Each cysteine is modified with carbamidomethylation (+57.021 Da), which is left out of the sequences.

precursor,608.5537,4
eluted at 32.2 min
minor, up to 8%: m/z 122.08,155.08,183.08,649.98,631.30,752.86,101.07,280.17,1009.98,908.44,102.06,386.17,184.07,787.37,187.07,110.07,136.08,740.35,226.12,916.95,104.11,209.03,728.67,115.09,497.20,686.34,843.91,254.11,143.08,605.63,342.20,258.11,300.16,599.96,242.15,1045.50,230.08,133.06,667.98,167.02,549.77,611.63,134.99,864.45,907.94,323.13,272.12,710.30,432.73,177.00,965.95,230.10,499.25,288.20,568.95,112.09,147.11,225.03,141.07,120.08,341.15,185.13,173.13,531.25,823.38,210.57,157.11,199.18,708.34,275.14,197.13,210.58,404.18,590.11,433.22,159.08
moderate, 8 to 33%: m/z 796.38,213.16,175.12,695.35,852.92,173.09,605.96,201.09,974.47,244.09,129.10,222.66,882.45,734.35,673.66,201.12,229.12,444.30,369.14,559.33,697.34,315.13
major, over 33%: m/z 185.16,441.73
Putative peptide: LVEAADQLSDKYTDHADDLRR
Reliability: 0.99
Precursor mass error: +3.4 ppm
Matched intensity: 77%
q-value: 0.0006
Observed mass: 2430.186 Da
Residues the ladder does not order: L1-V2, H15-D17, L19-R20
Peaks accounted for:
ion	m/z
y1+	175.12
y3+	444.30
y3++	222.66
y4+	559.33
y4++	280.17
y7+	882.45
y7++	441.73
y8++	499.25
y9++	549.77
y10++	631.30
y11++	695.35
y12++	752.86
y13++	796.38
y13+++	531.25
y14++	852.92
y14+++	568.95
y15++	916.95
y15+++	611.63
y16++	974.47
y16+++	649.98
y17++	1009.98
y17+++	673.66
y18++	1045.50
y18+++	697.34
y19+++	740.35
b2+	213.16
b3+	342.20
y1-H2O+	157.11
y7-H2O+	864.45
y7-H2O++	432.73
y7-NH3++	433.22
y11-H2O++	686.34
y13-H2O++	787.37
y15-H2O++	907.94
y15-NH3++	908.44
y16-NH3++	965.95
a2+	185.16
AA-CO internal	115.09
AA internal	143.08
AD-CO internal	159.08
EA-CO internal	173.09
LS-CO internal	173.13
EA-H2O internal	183.08
AD internal	187.07
EA internal	201.09
LS internal	201.12
VE internal	229.12
QL internal	242.15
DQ internal	244.09
EAA-H2O internal	254.11
AAD internal	258.11
EAA internal	272.12
VEA internal	300.16
ADQ internal	315.13
AADQ internal	386.17
imm(Q)	101.07
imm(E)	102.06
imm(H)	110.07
imm(R-NH3)	112.09
imm(Y)	136.08

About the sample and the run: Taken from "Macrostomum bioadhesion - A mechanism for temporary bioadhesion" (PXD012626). Sample organism: Macrostomum lignano. Experimental condition: strain: DV1. For digestion, trypsin was used. Mass spectrometer Q Exactive, fragmentation HCD.